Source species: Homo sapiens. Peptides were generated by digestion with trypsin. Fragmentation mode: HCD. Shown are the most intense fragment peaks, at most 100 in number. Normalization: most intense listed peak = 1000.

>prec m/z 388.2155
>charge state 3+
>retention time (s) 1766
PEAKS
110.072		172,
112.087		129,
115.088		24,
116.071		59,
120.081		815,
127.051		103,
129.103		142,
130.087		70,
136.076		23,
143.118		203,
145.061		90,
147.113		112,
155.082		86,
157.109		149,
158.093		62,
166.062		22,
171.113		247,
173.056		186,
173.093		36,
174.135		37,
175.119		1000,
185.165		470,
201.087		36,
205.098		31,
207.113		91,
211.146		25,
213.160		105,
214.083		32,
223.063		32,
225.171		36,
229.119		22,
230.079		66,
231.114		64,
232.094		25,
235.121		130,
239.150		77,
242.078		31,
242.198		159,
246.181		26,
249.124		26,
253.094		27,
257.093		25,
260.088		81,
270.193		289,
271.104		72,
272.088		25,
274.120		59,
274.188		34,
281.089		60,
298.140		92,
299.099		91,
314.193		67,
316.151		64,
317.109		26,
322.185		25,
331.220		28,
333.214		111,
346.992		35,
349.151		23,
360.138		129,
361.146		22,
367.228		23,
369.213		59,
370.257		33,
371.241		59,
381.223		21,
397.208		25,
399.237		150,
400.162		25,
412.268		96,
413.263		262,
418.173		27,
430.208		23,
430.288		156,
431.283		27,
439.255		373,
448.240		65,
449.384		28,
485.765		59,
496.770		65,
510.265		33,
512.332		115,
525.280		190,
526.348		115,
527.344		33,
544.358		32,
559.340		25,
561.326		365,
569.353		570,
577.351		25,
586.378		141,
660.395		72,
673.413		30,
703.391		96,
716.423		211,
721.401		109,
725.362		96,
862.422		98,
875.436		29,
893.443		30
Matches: {"LGDGSFGVVRR": "almost certain, 99%"}
Mods: none | Molecular formula: C50H83N17O15 | Theoretical neutral mass: 1161.6255 Da | Precursor error: -0.7 ppm | Protein match: Activated CDC42 kinase 1 (TNK2, Q07912) | Order not shown by the fragments: G4-S5, G7-V8
Assigned peaks: imm. R-NH3 at 112.09 | imm. F at 120.08 | int(GS-H2O) at 127.05 | a2 at 143.12 | int(GS) at 145.06 | y1-H2O at 157.11 | y1-NH3 at 158.09 | b2 at 171.11 | int(GD) at 173.06 | y1 at 175.12 | int(FG) at 205.10 | int(GDG) at 230.08 | int(DGS-H2O) at 242.08 | int(DGS) at 260.09 | y2-NH3 at 314.19 | int(GDGS) at 317.11 | y2 at 331.22 | int(GSFG) at 349.15 | y6++ at 367.23 | int(GVVR) at 412.27 | y3-NH3 at 413.26 | y3 at 430.29 | y8++ at 439.26 | b10-H2O++ at 485.77 | y9++ at 496.77 | y4-NH3 at 512.33 | y10++ at 525.28 | y5-NH3 at 569.35 | y5 at 586.38 | y6-NH3 at 716.42
Probably co-isolated: RLEAEFPPHHSQSTFR [z=5] - b2 at 270.19 | b3 at 399.24 | y4 at 510.27 | y6 at 725.36 | y7 at 862.42